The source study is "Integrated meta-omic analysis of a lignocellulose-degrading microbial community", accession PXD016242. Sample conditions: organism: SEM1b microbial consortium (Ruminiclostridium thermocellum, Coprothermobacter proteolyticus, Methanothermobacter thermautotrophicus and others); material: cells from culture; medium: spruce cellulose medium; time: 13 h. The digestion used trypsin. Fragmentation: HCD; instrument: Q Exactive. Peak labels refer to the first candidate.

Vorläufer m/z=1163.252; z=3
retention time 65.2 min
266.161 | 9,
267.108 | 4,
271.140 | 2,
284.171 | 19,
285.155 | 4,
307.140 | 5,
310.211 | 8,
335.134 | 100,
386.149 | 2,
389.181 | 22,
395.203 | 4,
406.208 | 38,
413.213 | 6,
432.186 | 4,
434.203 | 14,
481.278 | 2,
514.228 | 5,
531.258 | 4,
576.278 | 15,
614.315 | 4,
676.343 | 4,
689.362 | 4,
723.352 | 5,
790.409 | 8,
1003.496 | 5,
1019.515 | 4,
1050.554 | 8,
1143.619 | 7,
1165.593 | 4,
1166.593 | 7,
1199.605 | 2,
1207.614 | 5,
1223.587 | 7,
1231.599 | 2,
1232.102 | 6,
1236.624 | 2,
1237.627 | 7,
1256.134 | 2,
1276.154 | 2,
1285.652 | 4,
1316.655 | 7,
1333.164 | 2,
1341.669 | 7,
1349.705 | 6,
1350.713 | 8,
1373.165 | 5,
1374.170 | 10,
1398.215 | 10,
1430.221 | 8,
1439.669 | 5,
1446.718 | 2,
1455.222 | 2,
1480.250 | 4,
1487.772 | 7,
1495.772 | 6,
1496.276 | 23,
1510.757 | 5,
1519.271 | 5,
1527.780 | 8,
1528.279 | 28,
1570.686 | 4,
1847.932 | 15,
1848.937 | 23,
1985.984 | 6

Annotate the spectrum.
284.171 y2 +HK | 413.213 y3 +E | 576.278 y4 +Y | 689.362 y5 +I | 790.409 y6 +T | 1050.554 y8 +LF | 1165.593 y9 +D | 1236.624 y10 +A | 1349.705 y11 +L | 1847.932 y15 | 1373.165 y23(2+) | 1527.780 y26(2+) +PVI | 335.134 b3 +YGN | 434.203 b4 +V | 531.258 b5 +P | 266.161 y2-H2O | 395.203 y3-H2O | 1495.772 y26-CH4SO(2+) | 1519.271 y26-NH3(2+) | 514.228 b5-NH3 | 307.140 a3 | 406.208 a4 | 267.108 EH internal | 271.140 GNV internal | 285.155 ING internal | 310.211 PVI internal | 386.149 PC[+57.0215]Q internal | 481.278 PVING internal | 1350.713 y11+i | 1528.279 y26(2+)+i | 1848.937 y15+i

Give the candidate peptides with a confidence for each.
YGNVPVINGLTDLM[+15.9949]HPC[+57.0215]QILADLFTIYEHK (99%)

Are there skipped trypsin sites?
Missed cleavages: none.

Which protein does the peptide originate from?
Ornithine carbamoyltransferase (Cthe_1869, A3DGL1, Acetivibrio thermocellus), residues 115 to 144.

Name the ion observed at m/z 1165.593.
The m/z 1165.593 peak is y9, meaning the last 9 residues (DLFTIYEHK), charge 1+.

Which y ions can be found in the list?
y2, y3, y4, y5, y6, y8, y9, y10, y11, y15, y23 and y26.